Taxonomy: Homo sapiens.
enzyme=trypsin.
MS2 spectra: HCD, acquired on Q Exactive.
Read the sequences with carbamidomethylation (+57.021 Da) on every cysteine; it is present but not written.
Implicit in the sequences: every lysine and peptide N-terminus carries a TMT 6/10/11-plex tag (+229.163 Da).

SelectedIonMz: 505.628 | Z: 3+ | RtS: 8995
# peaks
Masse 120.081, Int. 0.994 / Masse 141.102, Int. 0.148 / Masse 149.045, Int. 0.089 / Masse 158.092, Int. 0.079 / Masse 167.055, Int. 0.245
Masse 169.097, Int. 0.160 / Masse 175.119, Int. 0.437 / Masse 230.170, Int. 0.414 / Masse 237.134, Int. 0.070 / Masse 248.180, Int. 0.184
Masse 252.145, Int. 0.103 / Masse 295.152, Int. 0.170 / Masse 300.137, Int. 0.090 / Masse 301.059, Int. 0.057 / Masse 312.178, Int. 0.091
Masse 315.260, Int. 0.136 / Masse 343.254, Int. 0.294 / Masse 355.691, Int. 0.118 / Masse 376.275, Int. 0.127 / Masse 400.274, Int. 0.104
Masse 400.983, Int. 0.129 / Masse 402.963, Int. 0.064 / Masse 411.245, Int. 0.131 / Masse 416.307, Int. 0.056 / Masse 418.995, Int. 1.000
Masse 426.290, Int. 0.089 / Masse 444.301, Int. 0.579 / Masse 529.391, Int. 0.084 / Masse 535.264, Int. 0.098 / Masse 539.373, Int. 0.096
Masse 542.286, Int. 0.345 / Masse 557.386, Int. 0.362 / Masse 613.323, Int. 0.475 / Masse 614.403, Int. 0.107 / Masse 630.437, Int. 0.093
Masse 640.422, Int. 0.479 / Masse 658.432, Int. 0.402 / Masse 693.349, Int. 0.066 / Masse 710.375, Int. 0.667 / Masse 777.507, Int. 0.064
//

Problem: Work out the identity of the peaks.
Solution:
imm. F 120.081
int. PA-CO 141.102
y1-NH3 158.092
int. PA 169.097
y1 175.119
whole tag 230.170
int. VH 237.134
y2-NH3 295.152
int. PAM 300.137
y2 312.178
a1 315.260
b1 343.254
y6²⁺ 355.691
y3 411.245
a2 416.307
b2-H2O 426.290
b2 444.301
a3 529.391
b3-H2O 539.373
y4 542.286
b3 557.386
y5 613.323
a4 630.437
b4-H2O 640.422
b4 658.432
y6-NH3 693.349
y6 710.375

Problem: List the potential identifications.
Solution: LTITFPAMVHR, probability 99%

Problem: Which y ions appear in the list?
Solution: y1, y2, y3, y4, y5 and y6.

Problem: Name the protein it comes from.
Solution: DNA-directed RNA polymerase I subunit RPA1 (POLR1A, O95602), residues 223 to 233.

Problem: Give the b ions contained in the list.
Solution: b1, b2, b3 and b4.

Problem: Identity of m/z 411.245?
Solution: The peak at m/z 411.245 comes from y3, that is, the last 3 residues (VHR), charge 1+.